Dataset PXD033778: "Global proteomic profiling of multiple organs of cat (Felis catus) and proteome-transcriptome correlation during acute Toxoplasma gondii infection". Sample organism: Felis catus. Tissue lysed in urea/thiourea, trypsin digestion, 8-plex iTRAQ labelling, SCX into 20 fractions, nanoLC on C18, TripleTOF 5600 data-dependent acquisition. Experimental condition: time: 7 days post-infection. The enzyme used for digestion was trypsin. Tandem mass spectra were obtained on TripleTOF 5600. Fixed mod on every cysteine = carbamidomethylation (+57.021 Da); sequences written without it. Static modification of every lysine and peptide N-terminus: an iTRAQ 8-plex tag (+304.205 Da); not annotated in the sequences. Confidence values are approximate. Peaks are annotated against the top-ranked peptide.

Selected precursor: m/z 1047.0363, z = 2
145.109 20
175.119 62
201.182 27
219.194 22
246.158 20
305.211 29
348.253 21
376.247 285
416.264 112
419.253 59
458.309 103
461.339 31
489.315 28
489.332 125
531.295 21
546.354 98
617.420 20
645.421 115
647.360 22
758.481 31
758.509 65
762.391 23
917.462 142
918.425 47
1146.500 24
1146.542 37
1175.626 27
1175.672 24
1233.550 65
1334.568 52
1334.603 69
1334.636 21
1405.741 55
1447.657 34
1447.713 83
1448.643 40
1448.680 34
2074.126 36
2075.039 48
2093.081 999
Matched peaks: 175.12 = y1, 458.31 = y4, 419.25 = b1, 647.36 = b3, 762.39 = b4, 305.21 = tag ion
Candidate: NIDDQGMTNINDGLLR
Est. probability: 90%
Theoretical neutral mass: 2092.0526 Da
Mass error: +2.6 ppm
Explained intensity: 9%
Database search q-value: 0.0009
Neutral mass: 2092.058 Da
Residues the ladder does not order: I2-D3, Q5-D12, G13-L15
Probably co-isolated: AIGVLTSGGDAQGMNAAVR (2+, m/z 1046.55): 416.26 = y4, 489.33 = b2, 546.35 = b3, 645.42 = b4, 758.51 = b5, 917.46 = y9, 1334.60 = y14